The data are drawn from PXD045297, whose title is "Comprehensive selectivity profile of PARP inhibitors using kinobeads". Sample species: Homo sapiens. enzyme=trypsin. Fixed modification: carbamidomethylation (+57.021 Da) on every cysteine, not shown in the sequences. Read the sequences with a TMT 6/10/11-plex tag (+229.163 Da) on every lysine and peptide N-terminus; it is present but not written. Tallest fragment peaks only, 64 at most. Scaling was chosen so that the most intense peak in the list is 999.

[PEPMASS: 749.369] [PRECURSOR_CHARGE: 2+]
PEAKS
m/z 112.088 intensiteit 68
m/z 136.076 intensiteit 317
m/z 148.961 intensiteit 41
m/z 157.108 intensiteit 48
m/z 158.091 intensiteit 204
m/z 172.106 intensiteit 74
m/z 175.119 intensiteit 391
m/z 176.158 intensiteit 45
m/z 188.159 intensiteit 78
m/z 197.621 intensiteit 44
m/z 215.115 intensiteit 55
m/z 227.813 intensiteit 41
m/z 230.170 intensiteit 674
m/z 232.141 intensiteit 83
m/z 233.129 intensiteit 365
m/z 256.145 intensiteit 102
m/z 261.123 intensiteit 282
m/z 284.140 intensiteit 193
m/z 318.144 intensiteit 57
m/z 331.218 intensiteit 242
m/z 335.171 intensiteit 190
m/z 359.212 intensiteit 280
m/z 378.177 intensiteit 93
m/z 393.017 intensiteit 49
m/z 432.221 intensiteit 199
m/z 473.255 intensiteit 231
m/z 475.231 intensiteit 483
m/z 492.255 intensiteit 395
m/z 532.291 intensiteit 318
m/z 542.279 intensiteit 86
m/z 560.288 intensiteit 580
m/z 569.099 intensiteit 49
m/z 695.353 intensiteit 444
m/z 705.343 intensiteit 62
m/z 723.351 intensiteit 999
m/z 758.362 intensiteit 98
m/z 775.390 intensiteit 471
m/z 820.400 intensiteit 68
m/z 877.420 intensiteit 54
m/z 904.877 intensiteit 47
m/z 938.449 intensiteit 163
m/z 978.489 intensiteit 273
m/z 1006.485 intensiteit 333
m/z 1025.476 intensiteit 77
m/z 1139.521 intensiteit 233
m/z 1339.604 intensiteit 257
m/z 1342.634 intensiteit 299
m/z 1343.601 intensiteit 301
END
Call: ENSYPWPYGR
Match confidence: 99%
PTMs: only the fixed ones; Backbone bonds with an ion: 8 of 9; Source protein: Aurora kinase B (AURKB, Q96GD4); Position in protein: 5-14; Species: Homo sapiens
Fragment annotation: 112.088 immonium R-NH3, 136.076 immonium Y, 157.108 y1-H2O, 158.091 y1-NH3, 175.119 y1, 215.115 y2-NH3, 230.170 tag ion, 232.141 y2, 233.129 int. YP-CO, 256.145 int. PW-CO, 261.123 int. YP, 284.140 int. PW, 318.144 int. PYG, 331.218 a1, 359.212 b1, 378.177 y3-NH3, 473.255 b2, 475.231 y4-NH3, 492.255 y4, 532.291 a3, 542.279 b3-H2O, 560.288 b3, 695.353 a4, 705.343 b4-H2O, 723.351 b4, 758.362 y6-NH3, 775.390 y6, 820.400 b5, 938.449 y7, 978.489 a6, 1006.485 b6, 1025.476 y8, 1139.521 y9